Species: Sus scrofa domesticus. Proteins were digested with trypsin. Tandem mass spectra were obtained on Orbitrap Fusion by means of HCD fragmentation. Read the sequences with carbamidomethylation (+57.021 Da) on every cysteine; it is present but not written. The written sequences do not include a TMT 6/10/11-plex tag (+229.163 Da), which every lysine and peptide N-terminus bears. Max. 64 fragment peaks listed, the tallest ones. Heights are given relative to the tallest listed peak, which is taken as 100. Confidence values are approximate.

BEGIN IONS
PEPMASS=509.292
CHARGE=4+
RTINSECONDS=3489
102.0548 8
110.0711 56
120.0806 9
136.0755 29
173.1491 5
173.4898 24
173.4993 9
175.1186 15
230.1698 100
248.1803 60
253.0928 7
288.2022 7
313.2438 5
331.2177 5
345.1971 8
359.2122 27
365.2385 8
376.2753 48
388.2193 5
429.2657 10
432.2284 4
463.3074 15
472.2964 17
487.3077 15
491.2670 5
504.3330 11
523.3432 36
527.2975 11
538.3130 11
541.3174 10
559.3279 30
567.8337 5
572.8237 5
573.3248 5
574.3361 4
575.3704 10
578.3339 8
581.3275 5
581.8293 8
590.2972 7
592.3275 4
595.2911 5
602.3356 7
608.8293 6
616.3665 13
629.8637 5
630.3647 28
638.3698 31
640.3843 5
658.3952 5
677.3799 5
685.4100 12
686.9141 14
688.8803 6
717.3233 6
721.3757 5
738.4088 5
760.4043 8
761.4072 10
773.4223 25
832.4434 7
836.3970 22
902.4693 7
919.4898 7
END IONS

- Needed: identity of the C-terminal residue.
  Lysine, symbol K.

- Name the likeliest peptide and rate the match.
  EISVDEKHDFK (0.99)

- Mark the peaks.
  - 102.0548: immonium E
- 110.0711: immonium H
- 120.0806: immonium F
- 230.1698: whole tag
- 331.2177: a1
- 359.2122: b1
- 376.2753: y1
- 388.2193: y4++
- 472.2964: b2
- 523.3432: y2
- 541.3174: b3-H2O
- 559.3279: b3
- 602.3356: int DEK
- 630.3647: b7++
- 638.3698: y3
- 640.3843: b4-H2O
- 658.3952: b4
- 688.8803: y7++
- 738.4088: y8++
- 773.4223: b5
- 902.4693: b6